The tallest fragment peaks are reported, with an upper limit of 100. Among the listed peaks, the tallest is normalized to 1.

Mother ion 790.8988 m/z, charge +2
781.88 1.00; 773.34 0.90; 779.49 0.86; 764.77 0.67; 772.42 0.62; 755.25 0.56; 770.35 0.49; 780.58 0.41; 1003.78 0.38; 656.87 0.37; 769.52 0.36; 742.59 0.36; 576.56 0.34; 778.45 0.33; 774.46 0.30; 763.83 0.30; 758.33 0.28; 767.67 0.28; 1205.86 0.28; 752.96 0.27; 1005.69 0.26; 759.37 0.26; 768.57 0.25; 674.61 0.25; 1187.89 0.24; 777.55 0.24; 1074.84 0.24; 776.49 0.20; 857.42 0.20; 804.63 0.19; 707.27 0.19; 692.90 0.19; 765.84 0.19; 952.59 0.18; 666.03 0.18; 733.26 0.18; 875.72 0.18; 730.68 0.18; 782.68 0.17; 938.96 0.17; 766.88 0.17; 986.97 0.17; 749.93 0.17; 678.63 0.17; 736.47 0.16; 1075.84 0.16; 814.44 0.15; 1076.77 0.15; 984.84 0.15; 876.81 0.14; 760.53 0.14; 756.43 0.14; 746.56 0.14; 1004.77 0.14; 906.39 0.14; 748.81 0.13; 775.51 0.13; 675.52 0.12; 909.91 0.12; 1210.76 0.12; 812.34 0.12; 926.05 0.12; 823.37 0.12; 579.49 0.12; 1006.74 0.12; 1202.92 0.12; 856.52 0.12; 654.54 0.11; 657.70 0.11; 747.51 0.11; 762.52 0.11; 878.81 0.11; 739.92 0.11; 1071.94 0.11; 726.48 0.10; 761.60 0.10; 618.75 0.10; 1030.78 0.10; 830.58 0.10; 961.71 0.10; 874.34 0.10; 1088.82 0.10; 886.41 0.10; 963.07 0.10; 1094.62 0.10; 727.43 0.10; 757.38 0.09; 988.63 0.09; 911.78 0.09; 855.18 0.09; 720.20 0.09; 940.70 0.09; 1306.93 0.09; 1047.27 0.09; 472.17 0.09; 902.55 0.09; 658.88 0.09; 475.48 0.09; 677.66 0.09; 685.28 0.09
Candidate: SYQQAQAEVTVTQK
Estimated probability: 99%
Mods: none
Molecular formula: C67H109N19O25
Monoisotopic mass: 1579.7842 Da
Intensity explained: 19%
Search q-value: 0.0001
Neutral mass: 1579.783 Da
Matched peaks: 475.48 is y4, 576.56 is y5, 777.55 is b7, 781.88 is precursor-H2O^2+, 804.63 is y7, 875.72 is y8, 988.63 is b9-NH3, 1003.78 is y9, 1004.77 is y9 13C, 1005.69 is b9, 1006.74 is b9 13C, 1074.84 is y10, 1075.84 is y10 13C, 1202.92 is y11, 1205.86 is b11, 1306.93 is b12

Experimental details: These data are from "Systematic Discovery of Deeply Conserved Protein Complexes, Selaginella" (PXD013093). Taxonomy: Selaginella moellendorffii. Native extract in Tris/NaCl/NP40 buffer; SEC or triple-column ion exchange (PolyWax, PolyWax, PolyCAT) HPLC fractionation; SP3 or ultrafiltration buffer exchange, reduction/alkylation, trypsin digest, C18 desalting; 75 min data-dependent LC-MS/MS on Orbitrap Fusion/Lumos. Conditions of this sample: run type: fraction series; material: green tissue; extract: native protein extract, size exclusion chromatography; fraction: SEC fraction 20. The proteins had been digested by trypsin. Spectra from Orbitrap Fusion Lumos. Low-resolution MS/MS; allow 0.5 m/z on fragment masses.